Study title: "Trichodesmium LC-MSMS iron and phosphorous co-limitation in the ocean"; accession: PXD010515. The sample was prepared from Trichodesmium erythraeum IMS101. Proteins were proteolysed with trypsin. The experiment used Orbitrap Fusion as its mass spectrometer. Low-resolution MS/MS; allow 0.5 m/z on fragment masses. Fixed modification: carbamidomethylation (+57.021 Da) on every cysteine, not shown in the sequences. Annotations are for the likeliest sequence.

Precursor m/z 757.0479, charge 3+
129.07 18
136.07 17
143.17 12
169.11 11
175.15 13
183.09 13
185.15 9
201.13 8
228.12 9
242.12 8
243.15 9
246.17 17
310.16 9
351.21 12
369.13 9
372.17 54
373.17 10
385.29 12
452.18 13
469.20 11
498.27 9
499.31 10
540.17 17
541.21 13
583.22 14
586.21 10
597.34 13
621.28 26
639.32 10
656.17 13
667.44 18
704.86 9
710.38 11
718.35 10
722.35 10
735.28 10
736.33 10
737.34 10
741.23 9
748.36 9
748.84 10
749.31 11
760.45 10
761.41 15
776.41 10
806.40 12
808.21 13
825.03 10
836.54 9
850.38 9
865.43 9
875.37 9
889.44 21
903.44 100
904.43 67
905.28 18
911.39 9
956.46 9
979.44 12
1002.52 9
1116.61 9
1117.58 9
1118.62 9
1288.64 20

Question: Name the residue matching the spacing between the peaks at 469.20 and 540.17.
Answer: Difference 70.97, in line with alanine (A) (residue mass 71.04).

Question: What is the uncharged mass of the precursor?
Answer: The neutral mass is 2268.122 Da, from (m/z − 1.00728) × 3.

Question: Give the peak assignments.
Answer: y1+ at 175.15, y2+ at 246.17, y5+ at 621.28, y6+ at 735.28, y7+ at 806.40, y8+ at 903.44, y16++ at 865.43, b3+ at 372.17, b4+ at 469.20, b5+ at 540.17, b6+ at 639.32, b16++ at 825.03, y2-H2O+ at 228.12, y6-NH3+ at 718.35, b7-H2O+ at 722.35, b4-NH3+ or y8++ at 452.18, immonium Y at 136.07, b3+ 13C at 373.17, y8+ 13C at 904.43

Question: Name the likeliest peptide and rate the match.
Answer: [Gln->pyro-Glu]-QLM[Oxidation]PAVTIGNTQIPANPYDAR
Confidence: 0.99
Competing matches: nothing close

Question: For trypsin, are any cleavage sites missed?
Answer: No missed sites.